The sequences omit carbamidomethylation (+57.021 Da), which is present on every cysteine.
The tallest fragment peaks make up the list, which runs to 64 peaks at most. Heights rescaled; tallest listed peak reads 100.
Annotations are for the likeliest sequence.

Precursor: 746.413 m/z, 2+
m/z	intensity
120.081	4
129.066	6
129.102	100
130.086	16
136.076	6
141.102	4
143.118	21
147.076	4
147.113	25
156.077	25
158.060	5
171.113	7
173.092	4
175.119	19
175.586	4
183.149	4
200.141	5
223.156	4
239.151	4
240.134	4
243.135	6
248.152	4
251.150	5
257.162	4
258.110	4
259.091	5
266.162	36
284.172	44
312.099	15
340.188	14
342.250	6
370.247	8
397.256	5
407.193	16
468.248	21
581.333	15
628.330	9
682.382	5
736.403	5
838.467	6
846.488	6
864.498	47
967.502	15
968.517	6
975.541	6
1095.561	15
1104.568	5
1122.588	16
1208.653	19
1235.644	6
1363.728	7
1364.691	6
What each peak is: 147.113 (y1 +K), 284.172 (y2 +H), 397.256 (y3 +I), 864.498 (y7), 1122.588 (y9 +EE), 1235.644 (y10 +L), 1363.728 (y12 +AG), 200.141 (b2 +KA), 257.162 (b3 +G), 370.247 (b4 +L), 628.330 (b6 +EE), 838.467 (b8 +PL), 967.502 (b9 +E), 1095.561 (b10 +Q), 1208.653 (b11 +I), 129.102 (y1-H2O), 130.086 (y1-NH3), 266.162 (y2-H2O), 846.488 (y7-H2O), 975.541 (y8-H2O), 1104.568 (y9-H2O), 239.151 (b3-H2O), 240.134 (b3-NH3), 342.250 (a4), 129.066 (internal-AG), 143.118 (internal-GL-CO), 171.113 (internal-GL), 223.156 (internal-IH-CO), 243.135 (internal-LE), 251.150 (internal-IH), 258.110 (internal-EQ), 259.091 (internal-EE), 340.188 (internal-EPL), 468.248 (internal-PLEQ), 581.333 (internal-PLEQI)
Best hit: KAGLEEPLEQIHK
Confidence: confident
Alternatives: none in contention
Modified residues: none | Theoretical neutral mass: 1490.8093 Da | Intensity explained: 79% | Precursor neutral mass: 1490.811 Da | Cleavage: one end was not made by the enzyme | Stretches of unproven order: P7-L8

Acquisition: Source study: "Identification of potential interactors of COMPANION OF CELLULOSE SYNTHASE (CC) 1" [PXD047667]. Origin (species): Arabidopsis thaliana. Conditions of this sample: material: seedlings; time: 10 days growth; medium: liquid half-strength Murashige and Skoog with 1% sucrose; extract: microsomal fraction, anti-GFP immunoprecipitation. Proteolysis: trypsin. The instrument was Q Exactive HF, and the fragmentation method was HCD.